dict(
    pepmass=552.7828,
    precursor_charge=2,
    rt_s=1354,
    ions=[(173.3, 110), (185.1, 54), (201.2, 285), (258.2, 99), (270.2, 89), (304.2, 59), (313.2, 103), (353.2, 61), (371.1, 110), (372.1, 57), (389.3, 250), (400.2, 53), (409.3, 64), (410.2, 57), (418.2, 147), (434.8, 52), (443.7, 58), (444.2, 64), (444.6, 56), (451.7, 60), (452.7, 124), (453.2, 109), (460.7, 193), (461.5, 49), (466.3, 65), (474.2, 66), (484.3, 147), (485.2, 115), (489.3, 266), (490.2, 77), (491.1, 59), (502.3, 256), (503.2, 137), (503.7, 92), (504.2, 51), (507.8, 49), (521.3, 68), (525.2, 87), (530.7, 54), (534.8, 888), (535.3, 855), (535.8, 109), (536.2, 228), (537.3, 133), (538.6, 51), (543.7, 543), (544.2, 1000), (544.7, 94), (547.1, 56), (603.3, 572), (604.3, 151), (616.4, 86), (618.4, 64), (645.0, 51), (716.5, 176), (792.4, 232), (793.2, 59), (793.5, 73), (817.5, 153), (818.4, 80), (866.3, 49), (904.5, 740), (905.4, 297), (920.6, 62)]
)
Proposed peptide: VTSTLNANER
Conf.: 0.99
Mods: none | Elemental formula: C44H77N15O18 | Theoretical neutral mass: 1103.5571 Da | Mass error: -5.5 ppm | Share of listed intensity explained: 48% | Bonds covered: 7 of 9 | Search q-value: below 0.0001 | Protein match: Myosin motor domain-containing protein (AB1Y20_005884, A0AB34J321) | Observed mass: 1103.551 Da | Residues the ladder does not order: V1-T2, E9-R10
Matched peaks: {"544.2": "prec-H2O²⁺", "904.5": "y8", "603.3": "y5", "905.4": "y8 13C", "201.2": "b2", "489.3": "y4", "502.3": "b5", "389.3": "b4", "716.5": "y6", "817.5": "y7", "604.3": "y5 13C", "418.2": "y3", "484.3": "b5-H2O", "452.7": "y8²⁺", "173.3": "a2", "270.2": "b3-H2O", "616.4": "b6", "818.4": "y7 13C", "490.2": "y4 13C", "409.3": "y7²⁺", "304.2": "y2", "400.2": "y3-H2O"}

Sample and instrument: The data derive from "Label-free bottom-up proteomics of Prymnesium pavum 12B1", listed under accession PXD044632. The sample analysed here came from Prymnesium parvum. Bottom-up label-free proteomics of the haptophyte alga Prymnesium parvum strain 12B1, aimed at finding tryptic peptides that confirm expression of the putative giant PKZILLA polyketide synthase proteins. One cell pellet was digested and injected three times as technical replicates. The sample: strain: 12B1; material: lyophilized cell pellet; extract: tryptic peptides (urea/SDS lysate). Peptides were generated by digestion with trypsin. Data were collected with CID fragmentation on Orbitrap Fusion. Fragments were measured at unit resolution, so match them within 0.5 m/z.